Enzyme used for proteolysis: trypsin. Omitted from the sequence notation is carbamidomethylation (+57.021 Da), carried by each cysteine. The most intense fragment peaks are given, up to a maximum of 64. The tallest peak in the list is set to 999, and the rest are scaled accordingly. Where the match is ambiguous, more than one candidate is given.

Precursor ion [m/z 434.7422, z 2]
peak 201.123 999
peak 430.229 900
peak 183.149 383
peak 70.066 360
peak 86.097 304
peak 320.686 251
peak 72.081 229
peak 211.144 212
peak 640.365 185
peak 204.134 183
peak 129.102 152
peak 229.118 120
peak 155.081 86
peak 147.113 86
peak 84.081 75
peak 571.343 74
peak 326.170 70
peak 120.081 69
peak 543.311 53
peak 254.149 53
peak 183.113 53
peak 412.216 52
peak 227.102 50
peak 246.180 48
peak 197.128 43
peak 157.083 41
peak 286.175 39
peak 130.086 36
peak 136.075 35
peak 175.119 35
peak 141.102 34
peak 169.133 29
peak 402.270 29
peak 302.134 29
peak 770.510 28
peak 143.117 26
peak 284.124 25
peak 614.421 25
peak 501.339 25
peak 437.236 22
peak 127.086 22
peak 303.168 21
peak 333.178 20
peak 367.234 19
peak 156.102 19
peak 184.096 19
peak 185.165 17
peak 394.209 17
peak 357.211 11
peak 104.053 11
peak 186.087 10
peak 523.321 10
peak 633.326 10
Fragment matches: 147.113 [y1 +K], 204.134 [y2 +G], 333.178 [y3 +E], 430.229 [y4 +P], 543.311 [y5 +I], 640.365 [y6 +P], 320.686 [y6 2+], 229.118 [b2 +DL], 326.170 [b3 +P], 129.102 [y1-H2O], 130.086 [y1-NH3], 412.216 [y4-H2O], 201.123 [a2], 183.149 [int. LP-CO], 211.144 [int. LP], 227.102 [int. PE], 284.124 [int. PEG], 437.236 [int. PIPE], 70.066 [immonium P], 84.081 [immonium K-NH3], 86.097 [immonium L/I]
Ranked matches:
- DLPIPEGK: 0.99
Mods: none
Chemical formula: C39H65N9O13
Calculated monoisotopic mass: 867.4702 Da
Precursor mass error: -0.4 ppm
Share of listed intensity explained: 79%
Cleavages seen: 6 of 7
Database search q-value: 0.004
Precursor neutral mass: 867.470 Da
Residues whose order the peaks leave open: D1-L2